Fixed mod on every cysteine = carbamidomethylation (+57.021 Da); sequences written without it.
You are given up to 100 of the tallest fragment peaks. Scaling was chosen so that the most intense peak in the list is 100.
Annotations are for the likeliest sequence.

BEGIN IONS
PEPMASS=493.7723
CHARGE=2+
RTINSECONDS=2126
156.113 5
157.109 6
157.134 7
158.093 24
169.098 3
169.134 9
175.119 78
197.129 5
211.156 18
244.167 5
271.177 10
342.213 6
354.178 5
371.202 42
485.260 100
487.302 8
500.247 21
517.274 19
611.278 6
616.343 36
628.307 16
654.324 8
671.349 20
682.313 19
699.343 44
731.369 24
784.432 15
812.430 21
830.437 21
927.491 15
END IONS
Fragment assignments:
y1	175.119
y4	487.302
y5	616.343
y6	731.369
y7	830.437
b3	371.202
b4	500.247
b5	628.307
b6	699.343
b7	812.430
y1-H2O	157.109
y1-NH3	158.093
y2-NH3	271.177
y3-NH3	342.213
b3-NH3	354.178
b5-NH3	611.278
b6-NH3	682.313
a6	671.349
a7	784.432
parent-NH3++	485.260
ID: RVDEQALR
Estimated probability: 0.99
Chemical formula: C40H71N15O14
Calculated monoisotopic mass: 985.5305 Da
Precursor error: -0.5 ppm
Explained intensity: 85%
Bonds covered: 7 of 7
Protein match: Transcription-repair-coupling factor (mfd, Q5LRQ1)
Organism: Ruegeria pomeroyi
Neutral mass: 985.530 Da
Stretches of unproven order: none

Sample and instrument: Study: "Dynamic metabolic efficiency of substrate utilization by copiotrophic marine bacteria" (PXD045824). Species in the dataset: Alteromonas macleodii and Ruegeria pomeroyi DSS-3. The sample: strain: DSS-3; material: cells; medium: acetate. Proteins were digested with trypsin. Tandem mass spectra were obtained on Orbitrap Fusion.